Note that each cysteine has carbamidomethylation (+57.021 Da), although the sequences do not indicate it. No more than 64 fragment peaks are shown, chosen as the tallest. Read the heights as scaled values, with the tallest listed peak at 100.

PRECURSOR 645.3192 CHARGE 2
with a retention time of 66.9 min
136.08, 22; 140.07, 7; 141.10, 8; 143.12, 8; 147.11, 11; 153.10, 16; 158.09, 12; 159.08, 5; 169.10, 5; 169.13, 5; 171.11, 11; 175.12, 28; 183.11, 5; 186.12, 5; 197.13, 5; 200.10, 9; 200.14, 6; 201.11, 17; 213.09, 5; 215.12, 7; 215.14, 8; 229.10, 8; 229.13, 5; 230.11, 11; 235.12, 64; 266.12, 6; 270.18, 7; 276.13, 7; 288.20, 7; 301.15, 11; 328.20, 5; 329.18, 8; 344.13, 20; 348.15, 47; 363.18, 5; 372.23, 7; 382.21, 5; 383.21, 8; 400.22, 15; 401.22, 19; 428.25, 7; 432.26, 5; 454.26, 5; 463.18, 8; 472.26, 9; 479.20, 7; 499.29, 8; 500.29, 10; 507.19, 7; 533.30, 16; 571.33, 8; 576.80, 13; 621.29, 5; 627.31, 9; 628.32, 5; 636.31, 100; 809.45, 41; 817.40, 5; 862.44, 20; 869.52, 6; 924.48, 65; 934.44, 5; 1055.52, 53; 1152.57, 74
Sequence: HPMDYITSLGR [confident]
Mods: none
Formula: C56H88N16O17S
Monoisotopic mass: 1288.6234 Da
Mass error: +0.3 ppm
Matched intensity: 67%
Cleavages seen: 7 of 10
Observed mass: 1288.624 Da
Matched peaks: 636.31 -> parent-18^2, 1152.57 -> y10, 924.48 -> y8, 235.12 -> b2, 1055.52 -> y9, 348.15 -> b3-18, 809.45 -> y7, 175.12 -> y1, 136.08 -> imm Y, 344.13 -> internal-PMD, 201.11 -> internal-PM-28, 533.30 -> y5, 576.80 -> y10^2, 158.09 -> y1-17, 171.11 -> internal-LG, 215.14 -> internal-IT, 463.18 -> b4-18, 229.10 -> internal-PM, 143.12 -> internal-LG-28, 507.19 -> internal-PMDY, 215.12 -> y2-17, 432.26 -> y4, 328.20 -> y3-17, 197.13 -> internal-IT-18

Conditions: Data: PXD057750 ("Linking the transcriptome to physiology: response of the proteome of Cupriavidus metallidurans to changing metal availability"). Species: Cupriavidus metallidurans CH34. The sample: medium: Tris-buffered mineral salt medium with sodium gluconate. Protease: trypsin. The mass spectrometer used was Orbitrap Exploris 480, with HCD as the fragmentation method.